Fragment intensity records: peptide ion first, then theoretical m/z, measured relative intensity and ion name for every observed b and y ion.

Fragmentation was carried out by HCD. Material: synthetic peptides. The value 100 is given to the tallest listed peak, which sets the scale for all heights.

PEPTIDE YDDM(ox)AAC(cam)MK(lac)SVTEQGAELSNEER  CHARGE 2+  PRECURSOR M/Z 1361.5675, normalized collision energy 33
175.119;22.1 y1
304.162;16.6 y2
394.124;24.2 b3
547.247;16.7 y4
634.279;32.1 y5
747.363;33.1 y6
876.406;30.7 y7
947.443;12.8 y8
1004.464;51.9 y9
1261.566;35.6 y11
1362.613;100.0 y12
1461.682;24.1 y13
1548.714;77.1 y14
1748.830;21.9 y15

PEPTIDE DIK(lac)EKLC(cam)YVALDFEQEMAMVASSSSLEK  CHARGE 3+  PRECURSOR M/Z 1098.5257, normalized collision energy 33
147.113;16.9 y1
229.118;13.9 b2
276.155;25.9 y2
389.239;22.2 y3
429.234;44.7 b3
476.271;32.6 y4
558.277;24.0 b4
563.304;31.9 y5
650.336;52.1 y6
686.372;8.7 b5
737.368;96.9 y7
799.456;11.8 b6
808.405;100.0 y8
1194.052;16.1 b19++

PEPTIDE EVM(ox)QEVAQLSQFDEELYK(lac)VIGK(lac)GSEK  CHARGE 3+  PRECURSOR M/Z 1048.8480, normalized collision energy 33
147.113;100.0 y1
229.118;56.8 b2
276.155;38.8 y2
420.209;32.8 y4
620.325;16.4 y5
677.346;51.7 y6
732.323;25.9 b6
790.430;39.8 y7
803.360;16.4 b7
889.499;43.5 y8
1089.615;17.9 y9

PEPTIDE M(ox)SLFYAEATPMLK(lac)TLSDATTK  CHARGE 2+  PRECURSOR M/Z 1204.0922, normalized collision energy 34
147.113;12.6 y1
235.075;67.4 b2
348.159;100.0 b3
495.227;10.7 b4
535.272;11.6 y5
622.304;21.2 y6
735.388;18.0 y7
836.436;39.8 y8
1036.552;19.5 y9
1377.729;71.4 y12

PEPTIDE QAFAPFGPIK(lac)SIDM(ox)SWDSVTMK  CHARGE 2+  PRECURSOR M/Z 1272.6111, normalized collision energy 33
147.113;26.3 y1
200.103;59.2 b2
278.153;25.5 y2
347.171;100.0 b3
379.201;56.6 y3
418.208;33.9 b4
478.269;20.5 y4
565.301;44.5 y5
680.328;31.2 y6
866.408;9.2 y7
953.440;22.5 y8
1064.010;13.0 y18++
1100.475;16.7 y9
1129.604;8.6 b10
1215.502;24.0 y10
1328.586;9.0 y11
1415.618;28.5 y12
1615.734;15.6 y13
1825.871;10.9 y15
1882.892;9.0 y16

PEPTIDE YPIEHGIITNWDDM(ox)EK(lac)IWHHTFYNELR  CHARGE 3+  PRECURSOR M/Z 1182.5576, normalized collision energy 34
175.119;32.1 y1
261.123;19.0 b2
288.203;36.4 y2
374.207;4.1 b3
417.246;4.6 y3
503.250;9.5 b4
531.289;6.8 y4
540.267;7.2 y8++
608.797;14.8 y9++
694.352;15.0 y5
701.836;6.9 y10++
777.865;3.5 b13++
841.420;21.6 y6
858.436;5.7 y12++
923.499;16.5 b8
942.468;60.6 y7
1024.546;5.5 b9
1079.527;100.0 y8
1138.589;9.0 b10
1216.586;47.3 y9
1324.668;4.8 b11
1402.665;35.0 y10
1439.695;6.6 b12
1515.749;11.0 y11
1554.722;7.4 b13

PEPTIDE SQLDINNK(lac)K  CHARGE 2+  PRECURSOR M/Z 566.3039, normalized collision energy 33
147.113;7.9 y1
216.098;100.0 b2
288.161;1.0 y4++
329.182;6.6 b3
347.229;18.4 y2
402.217;0.5 y6++
444.209;6.5 b4
458.759;1.4 y7++
461.272;15.1 y3
557.293;1.4 b5
575.315;34.9 y4
688.399;35.6 y5
803.426;60.9 y6
916.510;86.5 y7
985.495;0.5 b8

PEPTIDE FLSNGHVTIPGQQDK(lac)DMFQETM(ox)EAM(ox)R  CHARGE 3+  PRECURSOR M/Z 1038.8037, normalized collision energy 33
175.119;40.8 y1
261.160;7.5 b2
322.154;27.8 y2
385.662;7.7 y6++
393.191;27.7 y3
462.235;16.7 b4
522.234;26.2 y4
656.315;46.7 b6
669.269;12.0 y5
755.383;48.8 b7
770.317;23.6 y6
856.431;58.1 b8
899.360;30.5 y7
969.515;100.0 b9
1027.418;25.5 y8
1174.487;37.5 y9
1251.648;12.7 b12
1305.527;11.7 y10
1420.554;9.1 y11

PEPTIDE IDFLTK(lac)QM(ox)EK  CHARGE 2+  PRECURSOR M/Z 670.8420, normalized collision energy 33
147.113;28.1 y1
229.118;100.0 b2
376.186;59.6 y5++
376.187;59.6 b3
423.191;28.8 y3
426.710;6.2 y6++
551.249;25.5 y4
614.300;3.6 y9++
751.365;32.5 y5
790.435;23.5 b6
852.413;70.8 y6
965.497;19.6 y7
1227.593;5.8 y9

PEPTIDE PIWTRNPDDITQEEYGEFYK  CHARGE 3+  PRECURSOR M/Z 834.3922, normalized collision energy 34
147.113;21.6 y1
211.144;46.5 b2
310.176;37.9 y2
384.711;2.0 b6++
397.223;7.2 b3
457.245;39.0 y3
490.751;7.2 b8++
498.271;1.4 b4
548.265;51.7 b9++
586.287;12.7 y4
604.807;5.0 b10++
643.309;38.5 y5
654.372;7.8 b5
655.330;2.7 b11++
719.360;3.9 b12++
768.415;16.7 b6
783.881;1.7 b13++
806.372;41.9 y6
867.381;2.9 y14++
935.415;30.6 y7
980.495;13.2 b8
1002.453;3.7 y16++
1052.977;5.0 y17++
1064.457;39.9 y8
1095.522;100.0 b9
1096.500;60.4 b18++
1146.016;34.0 y18++
1192.516;18.2 y9
1202.558;4.2 y19++
1208.606;19.5 b10
1293.563;27.1 y10
1309.654;10.0 b11
1406.647;7.6 y11
1521.674;3.9 y12
1695.797;1.6 b14
1733.754;1.9 y14

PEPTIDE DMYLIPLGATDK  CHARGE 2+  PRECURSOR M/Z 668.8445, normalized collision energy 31
147.113;11.9 y1
247.075;44.0 b2
262.140;4.7 y2
351.195;6.1 y7++
363.187;10.9 y3
410.138;43.4 b3
491.246;13.1 y5
523.222;15.2 b4
545.811;0.9 y10++
604.330;7.7 y6
636.306;1.2 b5
701.383;100.0 y7
814.467;30.3 y8
846.443;5.3 b7
903.464;1.8 b8
927.551;9.9 y9
974.502;1.1 b9
1075.549;0.4 b10
1090.614;2.1 y10

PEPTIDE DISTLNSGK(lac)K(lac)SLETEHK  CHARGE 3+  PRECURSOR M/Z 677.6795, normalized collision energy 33
147.113;15.1 y1
229.118;68.4 b2
284.172;32.3 y2
316.150;12.0 b3
413.214;11.8 y3
417.198;2.0 b4
514.262;37.7 y4
522.272;5.9 y8++
622.330;9.3 y9++
638.325;2.6 b11++
643.305;36.3 y5
650.841;15.9 y10++
694.357;29.1 y11++
694.867;16.0 b12++
751.378;34.0 y12++
756.389;29.1 y6
807.920;26.5 y13++
843.421;100.0 y7
858.444;8.9 y14++
901.960;26.0 y15++
1043.537;79.7 y8
1243.653;16.5 y9
1300.674;40.4 y10
1387.706;35.7 y11
1388.727;27.3 b12
1501.749;20.7 y12
1614.833;4.4 y13